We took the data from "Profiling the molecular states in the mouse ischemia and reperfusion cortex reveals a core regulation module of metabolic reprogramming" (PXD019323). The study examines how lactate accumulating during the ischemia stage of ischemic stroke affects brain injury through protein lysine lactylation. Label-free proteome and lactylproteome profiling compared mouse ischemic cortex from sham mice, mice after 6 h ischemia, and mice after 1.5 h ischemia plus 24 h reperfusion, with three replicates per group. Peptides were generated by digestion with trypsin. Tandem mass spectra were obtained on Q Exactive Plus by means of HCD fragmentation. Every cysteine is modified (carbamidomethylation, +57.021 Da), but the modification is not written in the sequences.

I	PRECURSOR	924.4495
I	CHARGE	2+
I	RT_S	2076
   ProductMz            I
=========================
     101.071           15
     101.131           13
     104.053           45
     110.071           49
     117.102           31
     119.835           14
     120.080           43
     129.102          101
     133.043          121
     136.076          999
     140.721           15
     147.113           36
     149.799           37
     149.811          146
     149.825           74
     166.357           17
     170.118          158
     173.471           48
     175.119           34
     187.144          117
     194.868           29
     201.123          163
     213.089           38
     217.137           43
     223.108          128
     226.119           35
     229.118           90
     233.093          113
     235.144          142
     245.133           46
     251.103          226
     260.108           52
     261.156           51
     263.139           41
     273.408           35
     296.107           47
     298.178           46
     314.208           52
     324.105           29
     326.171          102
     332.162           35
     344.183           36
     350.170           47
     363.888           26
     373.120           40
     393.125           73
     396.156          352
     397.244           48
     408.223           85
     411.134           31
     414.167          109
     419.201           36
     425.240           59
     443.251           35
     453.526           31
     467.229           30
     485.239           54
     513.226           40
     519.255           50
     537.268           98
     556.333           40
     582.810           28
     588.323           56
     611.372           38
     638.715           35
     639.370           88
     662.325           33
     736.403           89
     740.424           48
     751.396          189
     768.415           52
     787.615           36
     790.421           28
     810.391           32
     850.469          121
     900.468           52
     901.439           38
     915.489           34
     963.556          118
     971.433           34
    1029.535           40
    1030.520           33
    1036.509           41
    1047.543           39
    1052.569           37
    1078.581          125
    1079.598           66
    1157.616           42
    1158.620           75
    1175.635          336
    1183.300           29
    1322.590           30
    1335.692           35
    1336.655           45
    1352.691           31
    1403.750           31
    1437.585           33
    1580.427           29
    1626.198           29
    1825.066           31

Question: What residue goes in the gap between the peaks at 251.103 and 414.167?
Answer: The gap amounts to 163.064; the matching residue is tyrosine (Y) at residue mass 163.063.

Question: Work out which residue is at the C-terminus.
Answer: K, that is, lysine.

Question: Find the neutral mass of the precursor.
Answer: Taking the proton mass 1.00728 off the m/z and then multiplying by 2 gives 1846.884 Da.

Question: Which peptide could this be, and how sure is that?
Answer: YSYVCPDLVK[hydroxyisobutyryl]EFNK (confidence 90%)

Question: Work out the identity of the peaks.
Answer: 147.113 -> y1, 261.156 -> y2, 408.223 -> y3, 537.268 -> y4, 751.396 -> y5, 850.469 -> y6, 963.556 -> y7, 1078.581 -> y8, 1175.635 -> y9, 588.323 -> y9²⁺, 251.103 -> b2, 414.167 -> b3, 129.102 -> y1-H2O, 519.255 -> y4-H2O, 1157.616 -> y9-H2O, 233.093 -> b2-H2O, 396.156 -> b3-H2O, 223.108 -> a2, 201.123 -> internal DL-CO, 213.089 -> internal PD, 229.118 -> internal DL, 235.144 -> internal YV-CO, 260.108 -> internal VC, 263.139 -> internal YV, 314.208 -> internal VK[hydroxyisobutyryl], 326.171 -> internal PDL, 332.162 -> internal SYV-H2O, 344.183 -> internal K[hydroxyisobutyryl]E, 350.170 -> internal SYV, 373.120 -> internal CPD, 425.240 -> internal PDLV, 443.251 -> internal VK[hydroxyisobutyryl]E, 556.333 -> internal LVK[hydroxyisobutyryl]E, 639.370 -> internal PDLVK[hydroxyisobutyryl], 768.415 -> internal PDLVK[hydroxyisobutyryl]E, 120.080 -> imm. F, 133.043 -> imm. C(cam), 136.076 -> imm. Y

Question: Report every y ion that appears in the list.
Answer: y1, y2, y3, y4, y5, y6, y7, y8 and y9.

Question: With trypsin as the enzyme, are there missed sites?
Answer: Zero missed sites.